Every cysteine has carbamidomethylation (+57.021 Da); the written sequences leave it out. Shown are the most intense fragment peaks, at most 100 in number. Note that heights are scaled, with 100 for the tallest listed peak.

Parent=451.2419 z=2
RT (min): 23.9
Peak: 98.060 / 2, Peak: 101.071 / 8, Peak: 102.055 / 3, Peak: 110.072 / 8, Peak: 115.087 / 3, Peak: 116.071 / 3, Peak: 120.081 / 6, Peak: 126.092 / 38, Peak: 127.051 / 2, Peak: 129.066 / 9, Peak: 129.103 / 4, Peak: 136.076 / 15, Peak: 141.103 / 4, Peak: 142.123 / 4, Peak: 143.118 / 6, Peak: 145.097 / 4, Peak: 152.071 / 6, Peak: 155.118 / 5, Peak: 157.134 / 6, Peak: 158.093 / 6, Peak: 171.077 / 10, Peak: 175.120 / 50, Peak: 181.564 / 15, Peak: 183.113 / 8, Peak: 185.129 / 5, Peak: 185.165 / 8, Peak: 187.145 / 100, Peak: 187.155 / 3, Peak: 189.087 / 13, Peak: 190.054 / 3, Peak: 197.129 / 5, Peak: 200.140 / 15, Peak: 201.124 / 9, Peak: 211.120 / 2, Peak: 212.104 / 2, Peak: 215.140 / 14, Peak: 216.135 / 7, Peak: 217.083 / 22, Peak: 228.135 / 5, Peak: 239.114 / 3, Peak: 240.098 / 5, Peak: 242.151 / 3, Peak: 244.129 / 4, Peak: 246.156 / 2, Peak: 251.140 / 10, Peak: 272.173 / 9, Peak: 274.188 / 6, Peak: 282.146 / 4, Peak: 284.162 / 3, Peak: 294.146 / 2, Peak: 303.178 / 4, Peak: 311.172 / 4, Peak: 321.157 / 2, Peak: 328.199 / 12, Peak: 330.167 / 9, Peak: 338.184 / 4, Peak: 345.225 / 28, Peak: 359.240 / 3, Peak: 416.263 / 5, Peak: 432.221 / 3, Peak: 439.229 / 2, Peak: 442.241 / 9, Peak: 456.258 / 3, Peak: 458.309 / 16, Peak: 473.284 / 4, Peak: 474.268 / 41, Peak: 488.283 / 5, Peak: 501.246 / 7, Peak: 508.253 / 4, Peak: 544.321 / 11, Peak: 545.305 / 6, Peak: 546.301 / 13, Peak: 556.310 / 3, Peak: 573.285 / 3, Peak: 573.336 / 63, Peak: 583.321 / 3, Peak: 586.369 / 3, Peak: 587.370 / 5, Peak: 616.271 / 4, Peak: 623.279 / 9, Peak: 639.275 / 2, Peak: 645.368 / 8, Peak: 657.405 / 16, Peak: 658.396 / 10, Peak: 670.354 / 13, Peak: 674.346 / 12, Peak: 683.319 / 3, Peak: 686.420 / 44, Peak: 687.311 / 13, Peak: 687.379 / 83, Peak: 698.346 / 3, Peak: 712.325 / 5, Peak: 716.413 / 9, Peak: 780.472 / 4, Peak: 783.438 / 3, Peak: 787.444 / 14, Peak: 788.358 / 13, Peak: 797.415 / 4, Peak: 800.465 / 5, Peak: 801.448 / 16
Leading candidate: NLELEQR
Probability: 90%
PTMs: none
Calculated monoisotopic mass: 900.4665 Da
Protein match: Uncharacterized protein YKL023W (YKL023W, P36103)
Protein positions: 188-194
Precursor neutral mass: 900.469 Da
Order not fixed by the main ion series: N1-L2
Peaks accounted for:
m/z 175.120: y1
m/z 303.178: y2
m/z 432.221: y3
m/z 545.305: y4
m/z 674.346: y5
m/z 228.135: b2
m/z 158.093: y1-NH3
m/z 200.140: a2
m/z 442.241: precursor-H2O 2+
m/z 101.071: immonium Q
m/z 102.055: immonium E

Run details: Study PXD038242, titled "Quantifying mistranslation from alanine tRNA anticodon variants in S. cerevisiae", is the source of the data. The analysed material came from Saccharomyces cerevisiae. The study measures how much alanine is wrongly incorporated into yeast proteins when cells express one of 57 alanine tRNAs with altered anticodons. Each strain carries a single-copy plasmid with one tRNA variant under doxycycline induction, and the proteome is analysed by LC-MS/MS to detect substitutions of the codon-specified amino acid by alanine. Recorded for this sample: material: cells; medium: medium lacking leucine and uracil. Proteins were digested with trypsin. Acquisition details: instrument Orbitrap Eclipse, fragmentation HCD.